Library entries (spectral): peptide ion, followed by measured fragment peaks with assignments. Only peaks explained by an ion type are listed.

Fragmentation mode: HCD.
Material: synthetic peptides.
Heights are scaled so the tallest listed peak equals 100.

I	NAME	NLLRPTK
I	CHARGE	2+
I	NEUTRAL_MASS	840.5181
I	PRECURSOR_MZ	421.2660
#peak_mz,Relative,label
112.086,8.4,immonium R-NH3
129.102,20.6,y1-H2O
130.086,19.5,y1-NH3
147.113,18.8,y1
199.107,5.0,int PT
200.139,100.0,a2
228.133,10.9,b2
248.160,8.7,y2
270.193,18.8,int LR
307.701,5.7,y5²⁺
341.217,4.7,b3
345.213,21.5,y3
364.245,6.8,y6²⁺
483.301,7.5,y4-H2O
484.290,7.8,y4-NH3
497.315,4.8,b4
501.315,26.7,y4
596.386,10.5,y5-H2O
597.376,16.4,y5-NH3
614.397,97.3,y5
727.482,13.2,y6
Probability: 99%